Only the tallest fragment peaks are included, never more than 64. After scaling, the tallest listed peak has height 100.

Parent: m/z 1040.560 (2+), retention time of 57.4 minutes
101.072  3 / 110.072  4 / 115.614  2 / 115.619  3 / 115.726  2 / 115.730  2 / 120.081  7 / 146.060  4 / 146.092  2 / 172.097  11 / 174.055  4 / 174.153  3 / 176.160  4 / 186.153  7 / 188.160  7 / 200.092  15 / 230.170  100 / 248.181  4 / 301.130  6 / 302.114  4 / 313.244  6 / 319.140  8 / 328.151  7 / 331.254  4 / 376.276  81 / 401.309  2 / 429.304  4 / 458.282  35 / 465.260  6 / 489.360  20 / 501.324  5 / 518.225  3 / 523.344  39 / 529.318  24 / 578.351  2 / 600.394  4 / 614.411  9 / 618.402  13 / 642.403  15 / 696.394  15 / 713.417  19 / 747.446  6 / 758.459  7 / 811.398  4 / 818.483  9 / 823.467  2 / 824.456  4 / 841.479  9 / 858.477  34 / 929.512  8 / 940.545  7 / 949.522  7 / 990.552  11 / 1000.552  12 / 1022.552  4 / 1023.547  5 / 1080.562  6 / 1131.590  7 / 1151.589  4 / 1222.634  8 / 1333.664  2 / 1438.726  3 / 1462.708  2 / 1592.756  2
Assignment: [+229.1629]-K[+100.0160]AITDAAMMAEELK[+229.1629] (90%)
Mods: a TMT 6/10/11-plex tag on the N-terminus, succinylation on K1 and a TMT 6/10/11-plex tag on K14 | Molecular formula: C84[13C]8H156N18[15N]2O29S2 | Calculated monoisotopic mass: 2079.0998 Da | Share of listed intensity explained: 61% | Bond coverage: 12 of 13 | Observed mass: 2079.105 Da
Assignments:
101.072  3 <unassigned> / 110.072  4 <unassigned> / 115.614  2 <unassigned> / 115.619  3 <unassigned> / 115.726  2 <unassigned> / 115.730  2 <unassigned> / 120.081  7 <unassigned> / 146.060  4 <unassigned> / 146.092  2 <unassigned> / 172.097  11 <unassigned> / 174.055  4 <unassigned> / 174.153  3 <unassigned> / 176.160  4 <unassigned> / 186.153  7 <unassigned> / 188.160  7 <unassigned> / 200.092  15 <unassigned> / 230.170  100 <cleaved tag> / 248.181  4 <unassigned> / 301.130  6 <unassigned> / 302.114  4 <unassigned> / 313.244  6 <unassigned> / 319.140  8 <unassigned> / 328.151  7 <unassigned> / 331.254  4 <unassigned> / 376.276  81 <y1> / 401.309  2 <unassigned> / 429.304  4 <unassigned> / 458.282  35 <b1> / 465.260  6 <unassigned> / 489.360  20 <y2> / 501.324  5 <a2> / 518.225  3 <unassigned> / 523.344  39 <unassigned> / 529.318  24 <b2> / 578.351  2 <unassigned> / 600.394  4 <y3-H2O> / 614.411  9 <a3> / 618.402  13 <y3> / 642.403  15 <b3> / 696.394  15 <unassigned> / 713.417  19 <unassigned> / 747.446  6 <y4> / 758.459  7 <unassigned> / 811.398  4 <unassigned> / 818.483  9 <y5> / 823.467  2 <unassigned> / 824.456  4 <unassigned> / 841.479  9 <unassigned> / 858.477  34 <b5> / 929.512  8 <b6> / 940.545  7 <unassigned> / 949.522  7 <y6> / 990.552  11 <unassigned> / 1000.552  12 <b7> / 1022.552  4 <unassigned> / 1023.547  5 <unassigned> / 1080.562  6 <y7> / 1131.590  7 <b8> / 1151.589  4 <y8> / 1222.634  8 <y9> / 1333.664  2 <b10> / 1438.726  3 <unassigned> / 1462.708  2 <b11> / 1592.756  2 <unassigned>

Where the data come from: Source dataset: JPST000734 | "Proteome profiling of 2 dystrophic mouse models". The biological material was derived from Mus musculus. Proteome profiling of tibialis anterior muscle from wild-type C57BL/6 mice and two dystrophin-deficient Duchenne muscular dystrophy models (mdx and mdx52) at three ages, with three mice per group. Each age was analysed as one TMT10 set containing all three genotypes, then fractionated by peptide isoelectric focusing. Recorded for this sample: strain: C57BL/6 background; material: tibialis anterior muscle; health: mixed: healthy and Duchenne muscular dystrophy models; time: 80 weeks of age; multiplexed genotypes: wild type, mdx, mdx52 (3 mice each); fraction: IEF fraction 19. Digestion of the proteins employed trypsin. MS/MS on Q Exactive, fragmentation by HCD.